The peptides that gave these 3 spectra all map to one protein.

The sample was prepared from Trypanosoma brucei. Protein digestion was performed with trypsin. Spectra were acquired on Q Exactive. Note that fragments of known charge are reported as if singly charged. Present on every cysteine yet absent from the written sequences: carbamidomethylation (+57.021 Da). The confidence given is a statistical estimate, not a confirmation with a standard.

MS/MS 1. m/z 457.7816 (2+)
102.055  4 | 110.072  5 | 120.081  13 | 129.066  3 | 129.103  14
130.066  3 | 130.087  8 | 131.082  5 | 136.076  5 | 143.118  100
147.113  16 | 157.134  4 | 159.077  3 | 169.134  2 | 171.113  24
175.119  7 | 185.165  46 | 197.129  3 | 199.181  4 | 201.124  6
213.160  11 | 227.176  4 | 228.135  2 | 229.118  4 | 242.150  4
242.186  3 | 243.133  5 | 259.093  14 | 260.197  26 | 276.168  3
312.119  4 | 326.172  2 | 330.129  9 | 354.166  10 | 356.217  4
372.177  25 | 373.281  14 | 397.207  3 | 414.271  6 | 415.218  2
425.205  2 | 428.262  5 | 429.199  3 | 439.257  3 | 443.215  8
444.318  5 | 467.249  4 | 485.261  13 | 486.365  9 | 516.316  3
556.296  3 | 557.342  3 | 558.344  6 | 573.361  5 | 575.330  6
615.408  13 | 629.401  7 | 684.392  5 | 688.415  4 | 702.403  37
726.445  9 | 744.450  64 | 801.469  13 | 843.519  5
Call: AVEELLLK (prob. 0.99)
Identified fragments:
102.055  4 E immonium | 110.072  5 ? | 120.081  13 ? | 129.066  3 ? | 129.103  14 y1-H2O
130.066  3 ? | 130.087  8 y1-NH3 | 131.082  5 ? | 136.076  5 ? | 143.118  100 a2
147.113  16 y1 | 157.134  4 ? | 159.077  3 ? | 169.134  2 ? | 171.113  24 b2
175.119  7 ? | 185.165  46 ? | 197.129  3 ? | 199.181  4 internal LL-CO | 201.124  6 internal VE-CO
213.160  11 ? | 227.176  4 internal LL | 228.135  2 ? | 229.118  4 internal VE | 242.150  4 ?
242.186  3 y2-H2O | 243.133  5 internal EL | 259.093  14 internal EE | 260.197  26 y2 | 276.168  3 ?
312.119  4 ? | 326.172  2 ? | 330.129  9 ? | 354.166  10 internal EEL-H2O | 356.217  4 internal ELL
372.177  25 internal EEL | 373.281  14 y3 | 397.207  3 ? | 414.271  6 ? | 415.218  2 ?
425.205  2 ? | 428.262  5 ? | 429.199  3 b4 | 439.257  3 ? | 443.215  8 ?
444.318  5 ? | 467.249  4 ? | 485.261  13 internal EELL | 486.365  9 y4 | 516.316  3 ?
556.296  3 ? | 557.342  3 ? | 558.344  6 ? | 573.361  5 ? | 575.330  6 ?
615.408  13 y5 | 629.401  7 ? | 684.392  5 ? | 688.415  4 ? | 702.403  37 ?
726.445  9 y6-H2O | 744.450  64 y6 | 801.469  13 ? | 843.519  5 y7

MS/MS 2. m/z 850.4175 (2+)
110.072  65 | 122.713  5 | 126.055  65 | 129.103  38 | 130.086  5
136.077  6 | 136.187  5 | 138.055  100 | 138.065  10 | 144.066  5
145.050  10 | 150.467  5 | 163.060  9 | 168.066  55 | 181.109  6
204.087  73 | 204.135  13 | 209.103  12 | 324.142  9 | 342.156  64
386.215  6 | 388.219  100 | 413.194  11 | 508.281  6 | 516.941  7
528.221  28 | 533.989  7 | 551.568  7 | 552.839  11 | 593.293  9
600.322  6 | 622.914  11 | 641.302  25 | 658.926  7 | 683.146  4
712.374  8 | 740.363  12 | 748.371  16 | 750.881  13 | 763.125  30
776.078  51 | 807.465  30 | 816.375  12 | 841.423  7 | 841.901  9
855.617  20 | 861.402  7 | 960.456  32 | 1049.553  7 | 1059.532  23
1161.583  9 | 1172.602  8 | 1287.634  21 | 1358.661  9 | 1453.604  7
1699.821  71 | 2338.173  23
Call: FGHADLVVEENTPSGK (prob. 0.99)
Identified fragments:
110.072  65 H immonium | 122.713  5 ? | 126.055  65 ? | 129.103  38 y1-H2O | 130.086  5 y1-NH3
136.077  6 ? | 136.187  5 ? | 138.055  100 ? | 138.065  10 ? | 144.066  5 ?
145.050  10 ? | 150.467  5 ? | 163.060  9 ? | 168.066  55 ? | 181.109  6 ?
204.087  73 ? | 204.135  13 y2 | 209.103  12 ? | 324.142  9 b3-H2O | 342.156  64 b3
386.215  6 ? | 388.219  100 y4 | 413.194  11 b4 | 508.281  6 ? | 516.941  7 ?
528.221  28 b5 | 533.989  7 ? | 551.568  7 ? | 552.839  11 ? | 593.293  9 ?
600.322  6 ? | 622.914  11 ? | 641.302  25 b6 | 658.926  7 ? | 683.146  4 ?
712.374  8 a7 | 740.363  12 b7 | 748.371  16 y14^2+ | 750.881  13 ? | 763.125  30 ?
776.078  51 ? | 807.465  30 ? | 816.375  12 ? | 841.423  7 precursor-H2O^2+ | 841.901  9 precursor-NH3^2+
855.617  20 ? | 861.402  7 y8 | 960.456  32 y9 | 1049.553  7 ? | 1059.532  23 y10
1161.583  9 ? | 1172.602  8 y11 | 1287.634  21 y12 | 1358.661  9 y13 | 1453.604  7 ?
1699.821  71 precursor | 2338.173  23 ?

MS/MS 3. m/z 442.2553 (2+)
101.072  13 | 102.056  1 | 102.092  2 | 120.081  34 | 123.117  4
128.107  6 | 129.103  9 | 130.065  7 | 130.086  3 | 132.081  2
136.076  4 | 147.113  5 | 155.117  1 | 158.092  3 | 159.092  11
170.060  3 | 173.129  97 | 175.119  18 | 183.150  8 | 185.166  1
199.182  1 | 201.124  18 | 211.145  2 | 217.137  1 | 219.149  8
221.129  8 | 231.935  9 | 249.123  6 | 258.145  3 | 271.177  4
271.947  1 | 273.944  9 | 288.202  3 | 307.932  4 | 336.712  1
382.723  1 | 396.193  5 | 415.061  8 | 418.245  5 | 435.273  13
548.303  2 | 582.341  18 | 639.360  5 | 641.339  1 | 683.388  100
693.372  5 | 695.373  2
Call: TVTFFLR (prob. 0.99)
Identified fragments:
101.072  13 ? | 102.056  1 ? | 102.092  2 ? | 120.081  34 F immonium | 123.117  4 ?
128.107  6 ? | 129.103  9 ? | 130.065  7 ? | 130.086  3 ? | 132.081  2 ?
136.076  4 ? | 147.113  5 ? | 155.117  1 ? | 158.092  3 y1-NH3 | 159.092  11 ?
170.060  3 ? | 173.129  97 a2 | 175.119  18 y1 | 183.150  8 ? | 185.166  1 ?
199.182  1 ? | 201.124  18 b2 | 211.145  2 ? | 217.137  1 ? | 219.149  8 ?
221.129  8 internal TF-CO | 231.935  9 ? | 249.123  6 internal TF | 258.145  3 ? | 271.177  4 y2-NH3
271.947  1 ? | 273.944  9 ? | 288.202  3 y2 | 307.932  4 ? | 336.712  1 ?
382.723  1 y6-H2O^2+ | 396.193  5 internal TFF | 415.061  8 ? | 418.245  5 y3-NH3 | 435.273  13 y3
548.303  2 ? | 582.341  18 y4 | 639.360  5 ? | 641.339  1 ? | 683.388  100 y5
693.372  5 ? | 695.373  2 ?

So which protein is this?
T-complex protein 1 subunit delta (Tb10.70.7050, Q38CD4).

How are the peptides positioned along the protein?
AVEELLLK (105-112), FGHADLVVEENTPSGK (343-358), TVTFFLR (380-386).

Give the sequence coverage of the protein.
Coverage = 31/536 residues = 6%.